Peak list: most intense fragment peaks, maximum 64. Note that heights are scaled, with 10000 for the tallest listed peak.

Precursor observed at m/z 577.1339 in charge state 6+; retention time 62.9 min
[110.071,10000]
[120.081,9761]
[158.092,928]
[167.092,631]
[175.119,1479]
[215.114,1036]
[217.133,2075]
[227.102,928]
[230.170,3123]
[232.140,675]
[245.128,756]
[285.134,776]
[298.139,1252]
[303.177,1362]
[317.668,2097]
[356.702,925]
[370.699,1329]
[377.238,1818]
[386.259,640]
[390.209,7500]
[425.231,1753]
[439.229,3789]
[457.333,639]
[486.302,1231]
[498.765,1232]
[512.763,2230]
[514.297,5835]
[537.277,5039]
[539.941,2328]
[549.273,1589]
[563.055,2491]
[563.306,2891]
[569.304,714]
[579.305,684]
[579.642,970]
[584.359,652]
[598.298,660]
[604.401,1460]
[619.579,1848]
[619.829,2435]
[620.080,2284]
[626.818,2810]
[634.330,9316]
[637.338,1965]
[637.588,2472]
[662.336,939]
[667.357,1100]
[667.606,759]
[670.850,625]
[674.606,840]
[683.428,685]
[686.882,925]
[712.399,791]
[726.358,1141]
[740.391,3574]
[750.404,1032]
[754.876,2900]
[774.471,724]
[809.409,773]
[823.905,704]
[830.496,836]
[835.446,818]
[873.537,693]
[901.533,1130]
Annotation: 110.071 is imm H | 120.081 is imm F | 158.092 is y1-NH3 | 175.119 is y1 | 215.114 is y2-NH3 | 217.133 is internal PF-CO | 227.102 is internal PE | 230.170 is cleaved tag | 232.140 is y2 | 245.128 is internal PF | 285.134 is internal HF | 298.139 is internal PEA | 303.177 is y3 | 317.668 is y6++ | 370.699 is b4++ | 377.238 is b1 | 390.209 is y4 | 439.229 is b5++ | 457.333 is internal VK(tmt) | 486.302 is a2 | 512.763 is b6++ | 514.297 is b2 | 537.277 is y5 | 549.273 is b12+++ | 569.304 is b7++ | 584.359 is internal K(tmt)PE | 598.298 is b13+++ | 604.401 is internal FVK(tmt) | 626.818 is b8++ | 634.330 is y6 | 662.336 is b9++ | 683.428 is internal VK(tmt)PE | 712.399 is a4 | 740.391 is b4 | 750.404 is b15+++ | 754.876 is b11++
First choice: (tmt)-FHPEHFLDAQGHFVK(tmt)PEAFMPFSAGR
Confidence: 99%
Next best: none found
Modifications: a TMT 6/10/11-plex tag on the N-terminus and a TMT 6/10/11-plex tag on K15 | Elemental formula: C157[13C]8H235N39[15N]2O39S | Calculated monoisotopic mass: 3456.7596 Da | Precursor mass error: +0.1 ppm | Explained intensity: 72% | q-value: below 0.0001 | Precursor neutral mass: 3456.760 Da

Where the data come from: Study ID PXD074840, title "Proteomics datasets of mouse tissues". Origin (species): Mus musculus. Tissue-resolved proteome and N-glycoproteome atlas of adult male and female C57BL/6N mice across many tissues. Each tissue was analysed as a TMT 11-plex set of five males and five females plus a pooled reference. Recorded for this sample: strain: C57BL/6N; sex: male and female mixed in TMT set. Proteolytic enzyme: trypsin. MS/MS on Orbitrap Exploris 240, fragmentation by HCD.